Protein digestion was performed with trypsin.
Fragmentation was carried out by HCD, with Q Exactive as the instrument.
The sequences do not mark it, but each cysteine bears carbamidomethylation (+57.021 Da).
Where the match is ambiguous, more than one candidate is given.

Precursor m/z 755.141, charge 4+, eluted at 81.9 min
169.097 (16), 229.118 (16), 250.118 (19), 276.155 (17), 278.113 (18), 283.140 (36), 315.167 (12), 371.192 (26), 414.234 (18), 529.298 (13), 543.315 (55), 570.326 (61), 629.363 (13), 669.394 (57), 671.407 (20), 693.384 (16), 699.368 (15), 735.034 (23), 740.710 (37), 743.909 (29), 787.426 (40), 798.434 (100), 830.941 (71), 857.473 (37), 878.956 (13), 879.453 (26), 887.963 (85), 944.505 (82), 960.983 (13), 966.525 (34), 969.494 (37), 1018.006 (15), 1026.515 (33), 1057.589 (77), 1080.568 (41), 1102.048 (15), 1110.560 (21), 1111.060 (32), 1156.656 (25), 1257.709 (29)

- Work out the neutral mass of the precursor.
  That works out to 3016.535 Da: (m/z − 1.00728) × 4.

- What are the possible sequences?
  AKDVGVVEPANYNSSTQTVISGEKPAVEK
Match confidence: 0.99

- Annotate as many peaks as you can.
  internal-PA at 169.097 | internal-VE at 229.118 | internal-NY-CO at 250.118 | y2 at 276.155 | internal-NY at 278.113 | internal-PAN at 283.140 | b3 at 315.167 | internal-DVGV at 371.192 | b4 at 414.234 | y10++ at 529.298 | y5 at 543.315 | b6 at 570.326 | b7 at 669.394 | y6 at 671.407 | y13++ at 693.384 | y21+++ at 740.710 | y14++ at 743.909 | y15++ at 787.426 | b8 at 798.434 | y16++ at 830.941 | y8 at 857.473 | y17-H2O++ at 878.956 | y17-NH3++ at 879.453 | y17++ at 887.963 | y9 at 944.505 | y18-NH3++ at 960.983 | b10 at 966.525 | y18++ at 969.494 | y19-NH3++ at 1018.006 | y19++ at 1026.515 | y10 at 1057.589 | b11 at 1080.568 | y21-NH3++ at 1102.048 | y21++ at 1110.560 | y21++ iso1 at 1111.060 | y11 at 1156.656 | y12 at 1257.709

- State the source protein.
  Malonyl CoA-acyl carrier protein transacylase (fabD, O67041), residues 166 to 194.